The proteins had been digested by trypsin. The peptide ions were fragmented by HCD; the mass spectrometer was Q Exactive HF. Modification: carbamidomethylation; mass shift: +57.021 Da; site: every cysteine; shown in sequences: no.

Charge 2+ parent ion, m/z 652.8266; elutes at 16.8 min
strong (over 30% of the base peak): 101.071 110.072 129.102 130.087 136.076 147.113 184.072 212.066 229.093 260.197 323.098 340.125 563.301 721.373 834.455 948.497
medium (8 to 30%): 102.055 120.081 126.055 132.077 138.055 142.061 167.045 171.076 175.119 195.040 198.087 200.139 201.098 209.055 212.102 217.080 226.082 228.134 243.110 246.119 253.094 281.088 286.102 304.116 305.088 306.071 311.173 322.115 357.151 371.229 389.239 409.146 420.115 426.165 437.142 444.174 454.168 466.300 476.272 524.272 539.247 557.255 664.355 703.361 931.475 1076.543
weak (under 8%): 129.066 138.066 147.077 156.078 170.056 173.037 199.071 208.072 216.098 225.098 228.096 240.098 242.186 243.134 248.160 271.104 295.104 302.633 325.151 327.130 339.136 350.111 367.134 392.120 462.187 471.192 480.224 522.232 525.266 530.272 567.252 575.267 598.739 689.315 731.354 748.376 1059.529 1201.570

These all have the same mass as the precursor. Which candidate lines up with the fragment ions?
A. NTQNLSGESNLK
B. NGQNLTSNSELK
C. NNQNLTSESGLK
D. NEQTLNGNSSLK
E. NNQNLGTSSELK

Chosen: E (NNQNLGTSSELK).

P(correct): 99%
Ions assigned: 147.113 y1+, 260.197 y2+, 389.239 y3+, 476.272 y4+, 563.301 y5+, 664.355 y6+, 721.373 y7+, 834.455 y8+, 948.497 y9+, 229.093 b2+, 357.151 b3+, 471.192 b4+, 129.102 y1-H2O+, 130.087 y1-NH3+, 242.186 y2-H2O+, 371.229 y3-H2O+, 703.361 y7-H2O+, 931.475 y9-NH3+, 1059.529 y10-NH3+, 530.272 y10-NH3++, 212.066 b2-NH3+, 339.136 b3-H2O+, 340.125 b3-NH3+, 454.168 b4-NH3+, 567.252 b5-NH3+, 201.098 a2+, 199.071 int(SE-H2O), 200.139 int(NL-CO), 217.080 int(SE), 228.134 int(NL), 243.110 int(NQ), 243.134 int(EL), 286.102 int(SSE-H2O), 304.116 int(SSE), 101.071 imm(Q), 102.055 imm(E)